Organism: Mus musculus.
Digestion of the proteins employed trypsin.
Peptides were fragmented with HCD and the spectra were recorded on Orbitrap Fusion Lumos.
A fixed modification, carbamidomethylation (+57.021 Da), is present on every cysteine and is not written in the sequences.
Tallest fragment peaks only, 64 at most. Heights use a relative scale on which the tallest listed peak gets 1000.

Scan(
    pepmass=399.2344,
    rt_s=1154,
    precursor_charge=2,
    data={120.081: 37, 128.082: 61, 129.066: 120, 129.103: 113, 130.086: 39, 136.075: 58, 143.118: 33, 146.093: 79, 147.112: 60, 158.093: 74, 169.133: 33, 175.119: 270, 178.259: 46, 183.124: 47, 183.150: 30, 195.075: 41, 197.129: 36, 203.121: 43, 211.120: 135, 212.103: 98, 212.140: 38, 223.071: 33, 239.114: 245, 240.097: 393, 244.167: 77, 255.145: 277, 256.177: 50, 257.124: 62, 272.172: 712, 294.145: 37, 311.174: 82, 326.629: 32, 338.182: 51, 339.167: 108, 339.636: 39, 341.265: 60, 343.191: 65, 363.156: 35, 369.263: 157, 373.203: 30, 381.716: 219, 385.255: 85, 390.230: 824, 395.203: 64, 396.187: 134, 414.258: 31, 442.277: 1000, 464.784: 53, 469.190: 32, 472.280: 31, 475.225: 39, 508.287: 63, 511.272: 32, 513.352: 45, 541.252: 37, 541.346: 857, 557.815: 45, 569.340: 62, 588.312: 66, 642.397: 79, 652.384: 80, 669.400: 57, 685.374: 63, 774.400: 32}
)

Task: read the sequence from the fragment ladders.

Precursor at m/z 399.2344 and 2+, hence neutral mass 796.454 Da.

Starting from water plus a proton (19.018), the y series reads from the C-terminus:
y1 175.119: +156.101 = R
y2 272.172: +97.053 = P
y3 385.255: +113.083 = L/I
y4 442.277: +57.022 = G
y5 541.346: +99.069 = V
y6 669.400: +128.054 = Q
From the last y ion to the whole peptide (MH+): 128.06 = Q

The peptide in the match is QQVGIPR, at 796.456 Da by calculation. These steps cannot tell L from I.

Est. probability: 0.99
Interpreted peaks:
158.093: y1-NH3+
175.119: y1+
239.114: b2-H2O+
240.097: b2-NH3+
255.145: y2-NH3+
257.124: b2+
272.172: y2+
338.182: b3-H2O+
339.167: b3-NH3+
385.255: y3+
390.230: prec-H2O++
395.203: b4-H2O+
396.187: b4-NH3+
442.277: y4+
508.287: b5-H2O+
541.346: y5+
652.384: y6-NH3+
669.400: y6+